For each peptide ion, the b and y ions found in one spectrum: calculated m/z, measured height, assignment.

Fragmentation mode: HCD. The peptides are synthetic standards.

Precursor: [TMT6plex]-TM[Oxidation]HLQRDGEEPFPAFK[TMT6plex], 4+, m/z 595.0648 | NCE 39
mz=308.160 int=70 = b(3)^2
mz=331.218 int=40 = b(1)
mz=346.221 int=430 = y(4)^2
mz=364.702 int=20 = b(4)^2
mz=376.276 int=490 = y(1)
mz=428.731 int=10 = b(5)^2
mz=438.554 int=60 = b(9)^3
mz=478.253 int=40 = b(2)
mz=481.568 int=230 = b(10)^3
mz=506.782 int=20 = b(6)^2
mz=513.919 int=330 = b(11)^3
mz=523.344 int=999 = y(2)
mz=532.803 int=20 = y(7)^2
mz=564.295 int=60 = b(7)^2
mz=592.806 int=10 = b(8)^2
mz=594.381 int=809 = y(3)
mz=615.312 int=80 = b(3)
mz=625.835 int=140 = y(9)^2
mz=657.327 int=250 = b(9)^2
mz=691.434 int=889 = y(4)
mz=721.848 int=879 = b(10)^2
mz=728.396 int=20 = b(4)
mz=770.375 int=170 = b(11)^2
mz=838.502 int=30 = y(5)
mz=843.909 int=180 = b(12)^2

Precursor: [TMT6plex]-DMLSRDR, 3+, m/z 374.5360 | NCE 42
mz=175.119 int=679 = y(1)
mz=223.627 int=10 = y(3)^2
mz=267.143 int=30 = y(4)^2
mz=290.146 int=140 = y(2)
mz=323.685 int=60 = y(5)^2
mz=345.197 int=999 = b(1)
mz=389.205 int=140 = y(6)^2
mz=474.245 int=70 = b(6)^2
mz=476.238 int=260 = b(2)
mz=589.322 int=40 = b(3)
mz=676.354 int=10 = b(4)

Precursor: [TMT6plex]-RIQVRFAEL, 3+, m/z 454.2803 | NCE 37
mz=132.102 int=999 = y(1)
mz=193.639 int=333 = b(1)^2
mz=250.181 int=28 = b(2)^2
mz=314.211 int=222 = b(3)^2
mz=363.745 int=166 = b(4)^2
mz=386.271 int=83 = b(1)
mz=441.795 int=194 = b(5)^2
mz=499.355 int=111 = b(2)
mz=515.330 int=83 = b(6)^2
mz=550.848 int=111 = b(7)^2
mz=615.369 int=111 = b(8)^2
mz=635.351 int=83 = y(5)
mz=726.482 int=55 = b(4)
mz=734.420 int=83 = y(6)
mz=862.478 int=111 = y(7)
mz=975.562 int=83 = y(8)

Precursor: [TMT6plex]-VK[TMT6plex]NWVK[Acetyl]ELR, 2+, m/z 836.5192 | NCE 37
mz=175.119 int=999 = y(1)
mz=288.203 int=370 = y(2)
mz=329.239 int=110 = b(1)
mz=417.246 int=30 = y(3)
mz=493.813 int=120 = b(4)^2
mz=543.347 int=140 = b(5)^2
mz=587.351 int=90 = y(4)
mz=628.400 int=200 = b(6)^2
mz=672.404 int=70 = y(8)^2
mz=686.497 int=50 = b(2)
mz=692.921 int=280 = b(7)^2
mz=800.539 int=70 = b(3)
mz=872.499 int=50 = y(6)
mz=1085.687 int=90 = b(5)
mz=1255.793 int=70 = b(6)
mz=1384.835 int=100 = b(7)

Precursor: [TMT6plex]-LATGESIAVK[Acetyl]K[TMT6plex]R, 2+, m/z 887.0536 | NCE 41
mz=175.119 int=999 = y(1)
mz=343.254 int=390 = b(1)
mz=414.291 int=190 = b(2)
mz=515.339 int=90 = b(3)
mz=532.377 int=20 = y(2)
mz=572.361 int=30 = b(4)
mz=701.403 int=90 = b(5)
mz=702.482 int=30 = y(3)
mz=788.435 int=80 = b(6)
mz=872.588 int=50 = y(5)
mz=901.519 int=40 = b(7)
mz=972.556 int=60 = b(8)
mz=1071.625 int=20 = b(9)
mz=1072.704 int=50 = y(7)
mz=1241.730 int=20 = b(10)
mz=1258.768 int=50 = y(9)
mz=1359.816 int=40 = y(10)
mz=1430.853 int=60 = y(11)